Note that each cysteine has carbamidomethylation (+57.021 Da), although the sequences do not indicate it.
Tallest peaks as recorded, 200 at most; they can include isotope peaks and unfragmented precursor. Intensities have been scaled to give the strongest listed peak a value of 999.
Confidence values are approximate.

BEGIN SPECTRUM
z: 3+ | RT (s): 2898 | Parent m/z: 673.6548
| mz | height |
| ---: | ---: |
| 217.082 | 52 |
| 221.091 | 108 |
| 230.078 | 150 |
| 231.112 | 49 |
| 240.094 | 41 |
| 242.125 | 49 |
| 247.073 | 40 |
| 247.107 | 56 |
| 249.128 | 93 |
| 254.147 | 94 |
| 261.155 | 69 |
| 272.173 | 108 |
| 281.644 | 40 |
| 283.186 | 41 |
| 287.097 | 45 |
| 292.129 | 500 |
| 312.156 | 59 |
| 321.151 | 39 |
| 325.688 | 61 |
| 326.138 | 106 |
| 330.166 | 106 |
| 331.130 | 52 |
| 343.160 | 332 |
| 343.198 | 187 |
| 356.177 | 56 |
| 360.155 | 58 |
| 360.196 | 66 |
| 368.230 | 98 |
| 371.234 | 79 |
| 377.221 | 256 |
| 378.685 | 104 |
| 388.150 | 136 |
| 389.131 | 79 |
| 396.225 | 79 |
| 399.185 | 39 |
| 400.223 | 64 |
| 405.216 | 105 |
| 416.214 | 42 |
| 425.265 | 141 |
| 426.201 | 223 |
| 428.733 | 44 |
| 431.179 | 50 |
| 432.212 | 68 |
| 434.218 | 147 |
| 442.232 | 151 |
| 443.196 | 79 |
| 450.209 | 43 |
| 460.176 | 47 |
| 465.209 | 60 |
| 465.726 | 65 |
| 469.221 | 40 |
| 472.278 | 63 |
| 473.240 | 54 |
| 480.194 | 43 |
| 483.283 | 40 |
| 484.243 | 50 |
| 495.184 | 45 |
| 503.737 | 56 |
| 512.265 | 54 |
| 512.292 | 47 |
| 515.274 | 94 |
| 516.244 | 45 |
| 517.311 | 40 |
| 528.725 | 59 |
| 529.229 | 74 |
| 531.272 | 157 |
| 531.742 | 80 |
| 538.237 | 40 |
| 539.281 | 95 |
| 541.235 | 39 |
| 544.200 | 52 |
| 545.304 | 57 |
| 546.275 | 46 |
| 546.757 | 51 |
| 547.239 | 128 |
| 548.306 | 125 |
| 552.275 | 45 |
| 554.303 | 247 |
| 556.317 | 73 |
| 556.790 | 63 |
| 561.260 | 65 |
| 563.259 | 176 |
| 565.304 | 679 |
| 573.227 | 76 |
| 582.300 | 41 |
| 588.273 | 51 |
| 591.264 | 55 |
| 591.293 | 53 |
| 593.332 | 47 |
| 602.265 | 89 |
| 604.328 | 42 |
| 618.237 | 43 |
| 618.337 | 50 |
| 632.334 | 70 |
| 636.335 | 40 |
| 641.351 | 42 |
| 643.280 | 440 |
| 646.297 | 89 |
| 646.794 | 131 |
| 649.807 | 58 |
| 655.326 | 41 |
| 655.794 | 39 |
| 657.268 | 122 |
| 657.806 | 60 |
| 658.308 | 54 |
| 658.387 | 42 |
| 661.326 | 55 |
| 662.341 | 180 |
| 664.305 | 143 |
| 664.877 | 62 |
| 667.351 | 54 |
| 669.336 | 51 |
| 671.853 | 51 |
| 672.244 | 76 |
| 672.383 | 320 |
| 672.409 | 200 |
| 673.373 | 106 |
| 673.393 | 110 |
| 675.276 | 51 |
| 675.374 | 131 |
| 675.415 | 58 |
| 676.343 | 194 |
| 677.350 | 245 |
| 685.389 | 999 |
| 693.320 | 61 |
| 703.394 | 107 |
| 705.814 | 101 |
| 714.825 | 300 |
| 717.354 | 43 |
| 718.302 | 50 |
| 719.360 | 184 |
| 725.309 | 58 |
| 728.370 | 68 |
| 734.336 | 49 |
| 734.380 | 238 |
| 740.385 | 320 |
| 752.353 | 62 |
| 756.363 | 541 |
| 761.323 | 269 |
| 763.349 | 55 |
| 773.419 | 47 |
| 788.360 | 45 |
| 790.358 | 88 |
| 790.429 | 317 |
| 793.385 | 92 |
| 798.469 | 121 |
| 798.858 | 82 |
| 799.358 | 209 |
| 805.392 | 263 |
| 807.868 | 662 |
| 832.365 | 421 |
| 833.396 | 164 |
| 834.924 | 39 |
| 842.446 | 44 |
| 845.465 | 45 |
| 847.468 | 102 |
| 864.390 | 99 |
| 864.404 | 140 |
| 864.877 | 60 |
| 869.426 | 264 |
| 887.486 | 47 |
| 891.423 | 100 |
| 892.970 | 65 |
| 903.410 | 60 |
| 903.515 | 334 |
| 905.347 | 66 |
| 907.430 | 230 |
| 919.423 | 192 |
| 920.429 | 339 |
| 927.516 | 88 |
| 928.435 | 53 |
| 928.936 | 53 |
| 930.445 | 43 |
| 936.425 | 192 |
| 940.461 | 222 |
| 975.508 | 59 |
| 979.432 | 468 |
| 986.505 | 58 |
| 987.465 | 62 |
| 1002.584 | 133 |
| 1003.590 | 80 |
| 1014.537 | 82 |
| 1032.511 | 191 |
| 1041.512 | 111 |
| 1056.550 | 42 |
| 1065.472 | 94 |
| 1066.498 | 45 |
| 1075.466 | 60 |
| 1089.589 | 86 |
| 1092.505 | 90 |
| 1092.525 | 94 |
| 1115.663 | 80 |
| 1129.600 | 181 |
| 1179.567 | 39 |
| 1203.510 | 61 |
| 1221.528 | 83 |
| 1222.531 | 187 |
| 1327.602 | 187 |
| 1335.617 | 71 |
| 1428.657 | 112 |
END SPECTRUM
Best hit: YGAIWTGDNTAEWEHLR, probability 90%
Mods: none | Error: +7.1 ppm | Explained intensity: 21% | Cleavages seen: 13 of 16 | Order not shown by the fragments: G7-D8, H15-R17
Peak labels: 425.265 = y3 | 554.303 = y4 | 740.385 = y5 | 869.426 = y6 | 940.461 = y7 | 1041.512 = y8 | 1327.602 = y11 | 664.305 = y11^2+ | 1428.657 = y12 | 714.825 = y12^2+ | 807.868 = y13^2+ | 864.404 = y14^2+ | 928.435 = y16^2+ | 221.091 = b2 | 292.129 = b3 | 405.216 = b4 | 591.293 = b5 | 864.390 = b8 | 655.794 = y11-NH3^2+ | 705.814 = y12-H2O^2+ | 798.858 = y13-H2O^2+ | 799.358 = y13-NH3^2+ | 891.423 = y15-NH3^2+ | 919.423 = y16-H2O^2+ | 377.221 = a4 | 287.097 = internal GDN | 928.936 = y16^2+ 13C

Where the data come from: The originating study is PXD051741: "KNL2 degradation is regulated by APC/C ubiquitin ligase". Sample species: Arabidopsis thaliana. Sample conditions: extract: IgG bead affinity purification, in-gel tryptic digest. Digest: trypsin. Spectra from maXis.